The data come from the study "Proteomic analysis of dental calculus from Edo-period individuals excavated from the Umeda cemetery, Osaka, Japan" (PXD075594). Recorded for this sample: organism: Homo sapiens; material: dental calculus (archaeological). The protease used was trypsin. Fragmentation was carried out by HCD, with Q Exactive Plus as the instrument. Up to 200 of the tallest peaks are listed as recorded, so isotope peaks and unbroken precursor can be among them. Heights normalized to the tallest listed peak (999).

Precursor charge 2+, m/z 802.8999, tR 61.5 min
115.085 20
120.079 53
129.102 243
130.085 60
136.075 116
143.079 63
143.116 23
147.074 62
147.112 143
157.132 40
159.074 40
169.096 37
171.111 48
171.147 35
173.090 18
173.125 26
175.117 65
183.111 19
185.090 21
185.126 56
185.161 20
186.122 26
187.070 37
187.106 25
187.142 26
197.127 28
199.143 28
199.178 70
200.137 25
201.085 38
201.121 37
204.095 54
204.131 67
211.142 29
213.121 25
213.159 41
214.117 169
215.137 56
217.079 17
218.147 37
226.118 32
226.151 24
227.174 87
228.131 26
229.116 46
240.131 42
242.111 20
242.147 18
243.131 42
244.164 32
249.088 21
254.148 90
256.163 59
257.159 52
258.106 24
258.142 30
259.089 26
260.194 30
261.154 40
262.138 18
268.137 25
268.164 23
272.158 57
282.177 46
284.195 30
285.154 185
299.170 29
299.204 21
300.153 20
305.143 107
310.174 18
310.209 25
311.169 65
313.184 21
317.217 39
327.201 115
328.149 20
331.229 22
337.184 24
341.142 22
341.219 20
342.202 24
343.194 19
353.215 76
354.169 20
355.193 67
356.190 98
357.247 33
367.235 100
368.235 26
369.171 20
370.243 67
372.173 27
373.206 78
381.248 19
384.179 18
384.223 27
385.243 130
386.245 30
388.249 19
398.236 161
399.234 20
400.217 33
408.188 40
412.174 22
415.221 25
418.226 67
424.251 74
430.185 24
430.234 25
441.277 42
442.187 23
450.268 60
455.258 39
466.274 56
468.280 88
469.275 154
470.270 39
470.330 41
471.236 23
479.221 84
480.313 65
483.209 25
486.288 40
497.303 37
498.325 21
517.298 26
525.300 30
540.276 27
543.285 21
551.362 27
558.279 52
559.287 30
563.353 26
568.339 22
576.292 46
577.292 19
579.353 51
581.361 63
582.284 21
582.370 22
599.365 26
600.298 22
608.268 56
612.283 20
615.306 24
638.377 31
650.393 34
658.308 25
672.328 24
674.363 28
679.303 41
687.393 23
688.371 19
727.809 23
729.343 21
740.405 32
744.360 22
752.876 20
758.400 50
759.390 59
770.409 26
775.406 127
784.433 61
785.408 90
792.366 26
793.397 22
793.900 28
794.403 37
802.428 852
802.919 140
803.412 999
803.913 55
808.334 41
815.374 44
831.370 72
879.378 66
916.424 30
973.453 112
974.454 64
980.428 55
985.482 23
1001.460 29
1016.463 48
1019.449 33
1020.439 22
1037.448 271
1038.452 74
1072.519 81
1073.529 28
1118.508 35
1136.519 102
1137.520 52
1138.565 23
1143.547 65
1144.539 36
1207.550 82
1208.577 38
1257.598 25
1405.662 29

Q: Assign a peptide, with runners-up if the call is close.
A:
* AAAALAVGTAEAEAM[+15.9949]NK (99%)

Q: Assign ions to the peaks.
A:
115.085 → a2
129.102 → y1-H2O
130.085 → y1-NH3
143.079 → b2
147.112 → y1
186.122 → a3
214.117 → b3
228.131 → int AVG
240.131 → int VGT-H2O
256.163 → int AAL
257.159 → a4
258.142 → int VGT
261.154 → y2
284.195 → int LAV
285.154 → b4
327.201 → int AAAL
370.243 → a5
398.236 → b5
408.188 → y3
441.277 → a6
469.275 → b6
479.221 → y4
568.339 → b7
608.268 → y5
615.306 → y6-CH4SO
679.303 → y6
879.378 → y8
916.424 → y9-CH4SO
973.453 → y10-CH4SO
974.454 → y10-CH4SO 13C
980.428 → y9
1019.449 → y10-H2O
1037.448 → y10
1038.452 → y10 13C
1072.519 → y11-CH4SO
1073.529 → y11-CH4SO 13C
1118.508 → y11-H2O
1136.519 → y11
1137.520 → y11 13C
1207.550 → y12

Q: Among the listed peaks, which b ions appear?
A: b2, b3, b4, b5, b6 and b7.

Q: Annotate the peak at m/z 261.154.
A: The identity of the m/z 261.154 peak is y2: the last 2 residues (NK), charge 1+.